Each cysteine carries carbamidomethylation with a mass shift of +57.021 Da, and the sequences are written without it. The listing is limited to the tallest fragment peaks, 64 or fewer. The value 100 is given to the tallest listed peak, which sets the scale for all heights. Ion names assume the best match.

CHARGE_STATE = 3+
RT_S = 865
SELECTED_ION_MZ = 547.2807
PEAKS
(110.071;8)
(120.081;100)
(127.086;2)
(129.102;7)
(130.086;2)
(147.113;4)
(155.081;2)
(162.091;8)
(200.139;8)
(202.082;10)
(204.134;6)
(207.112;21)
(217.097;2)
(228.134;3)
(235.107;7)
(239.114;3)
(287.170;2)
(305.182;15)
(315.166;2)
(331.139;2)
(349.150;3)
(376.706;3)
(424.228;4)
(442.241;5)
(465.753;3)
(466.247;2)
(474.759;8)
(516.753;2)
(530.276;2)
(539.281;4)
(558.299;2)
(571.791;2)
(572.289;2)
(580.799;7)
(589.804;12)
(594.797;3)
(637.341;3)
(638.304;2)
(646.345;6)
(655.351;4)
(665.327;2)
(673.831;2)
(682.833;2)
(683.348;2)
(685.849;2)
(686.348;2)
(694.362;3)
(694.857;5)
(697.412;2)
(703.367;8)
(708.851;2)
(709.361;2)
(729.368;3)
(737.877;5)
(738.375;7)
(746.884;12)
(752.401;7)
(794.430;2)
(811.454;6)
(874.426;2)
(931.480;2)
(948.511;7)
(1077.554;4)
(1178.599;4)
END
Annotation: 147.113 is y1, 204.134 is y2, 305.182 is y3, 442.241 is y4, 697.412 is y6, 811.454 is y7, 948.511 is y8, 474.759 is y8^2+, 1077.554 is y9, 539.281 is y9^2+, 1178.599 is y10, 589.804 is y10^2+, 646.345 is y11^2+, 703.367 is y12^2+, 746.884 is y13^2+, 235.107 is b2, 349.150 is b3, 129.102 is y1-H2O, 130.086 is y1-NH3, 287.170 is y3-H2O, 424.228 is y4-H2O, 794.430 is y7-NH3, 931.480 is y8-NH3, 465.753 is y8-H2O^2+, 466.247 is y8-NH3^2+, 530.276 is y9-H2O^2+, 580.799 is y10-H2O^2+, 637.341 is y11-H2O^2+, 694.362 is y12-H2O^2+, 694.857 is y12-NH3^2+, 737.877 is y13-H2O^2+, 738.375 is y13-NH3^2+, 217.097 is b2-H2O, 331.139 is b3-H2O, 207.112 is a2, 200.139 is internal-NL-CO, 202.082 is internal-SN, 228.134 is internal-NL, 239.114 is internal-HT, 315.166 is internal-SNL, 110.071 is imm(H), 120.081 is imm(F)
Plausible peptides:
- FSNLTEHNRVHTGK (0.99)
Theoretical neutral mass: 1638.8227 Da
Share of listed intensity explained: 85%
Cleavages seen: 12 of 13
Order taken from the database: R9-V10

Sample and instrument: Recorded for this sample: run type: standard. Fragmentation was done with HCD. Material: synthetic peptides.